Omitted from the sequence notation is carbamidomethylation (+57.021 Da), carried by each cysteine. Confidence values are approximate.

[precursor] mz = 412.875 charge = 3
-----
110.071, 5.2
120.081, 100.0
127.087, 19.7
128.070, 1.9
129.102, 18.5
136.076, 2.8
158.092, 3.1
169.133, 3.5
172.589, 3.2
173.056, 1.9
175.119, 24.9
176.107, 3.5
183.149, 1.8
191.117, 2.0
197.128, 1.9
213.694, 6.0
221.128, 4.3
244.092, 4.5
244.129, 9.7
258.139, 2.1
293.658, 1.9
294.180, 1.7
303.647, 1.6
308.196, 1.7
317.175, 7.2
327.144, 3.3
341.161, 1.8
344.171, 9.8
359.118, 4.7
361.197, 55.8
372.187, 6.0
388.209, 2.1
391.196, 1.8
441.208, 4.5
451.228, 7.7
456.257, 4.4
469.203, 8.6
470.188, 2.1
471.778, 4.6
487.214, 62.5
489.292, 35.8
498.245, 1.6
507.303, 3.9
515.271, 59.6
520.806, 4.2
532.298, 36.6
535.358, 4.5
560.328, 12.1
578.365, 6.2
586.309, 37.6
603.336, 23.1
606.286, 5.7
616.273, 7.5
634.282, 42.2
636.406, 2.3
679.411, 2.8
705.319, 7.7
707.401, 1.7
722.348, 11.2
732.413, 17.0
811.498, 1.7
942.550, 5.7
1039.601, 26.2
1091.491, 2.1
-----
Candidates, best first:
  KDGADFAK[+43.0058]WR | high, 90%
Formula: C55H81N17O16
Calculated monoisotopic mass: 1235.6047 Da
Intensity explained: 68%
Cleavages seen: 7 of 9
Neutral mass: 1235.603 Da
Order not shown by the fragments: K1-D2, G3-A4
Assignments:
m/z 175.119: y1
m/z 361.197: y2
m/z 532.298: y3
m/z 603.336: y4
m/z 244.129: b2
m/z 372.187: b4
m/z 487.214: b5
m/z 634.282: b6
m/z 705.319: b7
m/z 158.092: y1-17
m/z 344.171: y2-17
m/z 172.589: y2-17(2+)
m/z 515.271: y3-17
m/z 258.139: y3-17(2+)
m/z 586.309: y4-17
m/z 293.658: y4-17(2+)
m/z 1091.491: y9-17
m/z 469.203: b5-18
m/z 470.188: b5-17
m/z 616.273: b6-18
m/z 606.286: a6
m/z 173.056: int(DG)
m/z 244.092: int(DGA)
m/z 359.118: int(DGAD)
m/z 120.081: F immonium

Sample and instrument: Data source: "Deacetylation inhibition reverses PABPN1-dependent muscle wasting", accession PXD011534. This sample is of Mus musculus origin. enzyme=trypsin. The mass spectrometer was Q Exactive.